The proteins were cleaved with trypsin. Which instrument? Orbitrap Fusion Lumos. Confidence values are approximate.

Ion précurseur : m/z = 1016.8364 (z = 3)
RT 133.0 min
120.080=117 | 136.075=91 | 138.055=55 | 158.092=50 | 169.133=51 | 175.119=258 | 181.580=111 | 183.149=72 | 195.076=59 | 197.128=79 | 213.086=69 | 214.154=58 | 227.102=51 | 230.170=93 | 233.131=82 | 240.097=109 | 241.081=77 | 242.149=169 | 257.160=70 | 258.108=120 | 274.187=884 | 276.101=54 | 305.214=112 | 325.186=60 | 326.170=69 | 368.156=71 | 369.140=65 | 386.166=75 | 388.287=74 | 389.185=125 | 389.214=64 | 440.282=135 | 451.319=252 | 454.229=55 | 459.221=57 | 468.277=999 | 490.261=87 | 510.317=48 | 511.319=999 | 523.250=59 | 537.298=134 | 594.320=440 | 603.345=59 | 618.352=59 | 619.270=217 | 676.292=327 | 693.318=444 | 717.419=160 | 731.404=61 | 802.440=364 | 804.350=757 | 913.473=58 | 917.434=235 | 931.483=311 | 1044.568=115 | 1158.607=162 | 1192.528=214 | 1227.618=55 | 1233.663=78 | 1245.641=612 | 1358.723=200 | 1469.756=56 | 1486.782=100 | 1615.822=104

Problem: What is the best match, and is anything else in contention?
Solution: [+304.2071]-YC[+47.9847]GQLQM[+15.9949]IQEQISNLEAQITDVR 0.90

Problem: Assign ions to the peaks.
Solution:
* 175.119 = y1
* 274.187 = y2
* 389.214 = y3
* 490.261 = y4
* 603.345 = y5
* 731.404 = y6
* 802.440 = y7
* 931.483 = y8
* 1044.568 = y9
* 1158.607 = y10
* 1245.641 = y11
* 1358.723 = y12
* 1486.782 = y13
* 1615.822 = y14
* 468.277 = b1
* 619.270 = b2
* 676.292 = b3
* 804.350 = b4
* 917.434 = b5
* 1192.528 = b7
* 158.092 = y1-NH3
* 257.160 = y2-NH3
* 913.473 = y8-H2O
* 1469.756 = y13-NH3
* 440.282 = a1
* 214.154 = internal QL-CO
* 240.097 = internal QE-H2O
* 242.149 = internal QL
* 258.108 = internal QE
* 276.101 = internal QM[+15.9949]
* 368.156 = internal QEQ-H2O
* 386.166 = internal QEQ
* 389.185 = internal LQM[+15.9949]
* 136.075 = Imm-Y
* 305.214 = whole tag

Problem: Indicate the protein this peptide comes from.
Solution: Keratin, type I cytoskeletal 9 (KRT9, P35527, Homo sapiens), residues 405 to 427.

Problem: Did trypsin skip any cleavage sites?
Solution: No site was missed.

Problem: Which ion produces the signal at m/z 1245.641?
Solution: At m/z 1245.641: y11, corresponding to the last 11 residues (SNLEAQITDVR), charge 1+.